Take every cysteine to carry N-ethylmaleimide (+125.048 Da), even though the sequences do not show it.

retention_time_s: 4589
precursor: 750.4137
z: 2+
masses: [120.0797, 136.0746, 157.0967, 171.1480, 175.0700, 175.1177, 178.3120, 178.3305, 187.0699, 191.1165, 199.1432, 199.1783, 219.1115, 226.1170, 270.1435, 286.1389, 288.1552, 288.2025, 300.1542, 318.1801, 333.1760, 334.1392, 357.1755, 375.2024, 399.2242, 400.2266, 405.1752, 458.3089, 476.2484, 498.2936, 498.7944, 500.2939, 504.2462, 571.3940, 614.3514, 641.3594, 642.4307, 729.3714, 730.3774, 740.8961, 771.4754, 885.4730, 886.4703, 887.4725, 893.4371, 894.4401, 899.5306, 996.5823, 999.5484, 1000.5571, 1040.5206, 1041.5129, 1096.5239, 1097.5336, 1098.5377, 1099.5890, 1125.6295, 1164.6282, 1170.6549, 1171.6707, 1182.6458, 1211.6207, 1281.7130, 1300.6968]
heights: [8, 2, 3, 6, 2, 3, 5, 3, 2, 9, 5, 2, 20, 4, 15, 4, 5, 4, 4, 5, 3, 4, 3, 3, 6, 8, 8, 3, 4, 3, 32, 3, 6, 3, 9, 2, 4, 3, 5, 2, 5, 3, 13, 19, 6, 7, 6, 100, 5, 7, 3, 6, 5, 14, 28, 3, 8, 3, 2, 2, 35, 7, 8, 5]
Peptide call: FAVGEPQEALAVLR - very strong
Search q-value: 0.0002
Peak assignments: y9 = 996.58, y11 = 1182.65, y9++ = 498.79, b2 = 219.11, a2 = 191.12, immonium F = 120.08, y12 = 1281.71, y10 = 1125.63, b5 = 504.25, y8 = 899.53, y7 = 771.48, b3 = 318.18, b11-NH3 = 1096.52, a5 = 476.25, internal VGE = 286.14, y6 = 642.43, y2 = 288.20, internal PQ = 226.12, b4 = 375.20, y11-H2O = 1164.63, y5 = 571.39, internal VG = 157.10, y1 = 175.12, internal AVGE = 357.18, y4 = 458.31, y12++ = 641.36, internal GE = 187.07
Looks chimeric with: SSLLGFYDPAIGEK, 2+, precursor 748.88. Ions: b2 = 175.07, b3 = 288.16, y3 = 333.18, y6 = 614.35, y7 = 729.37

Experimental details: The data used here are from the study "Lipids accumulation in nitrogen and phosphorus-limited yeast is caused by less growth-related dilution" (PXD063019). The study's record names Yarrowia lipolytica and Rhodotorula toruloides. Sample conditions: strain: IFO0880; material: cells; method: label-free data-dependent acquisition, Orbitrap Fusion Lumos. The digest was prepared with trypsin. Frag. method: HCD.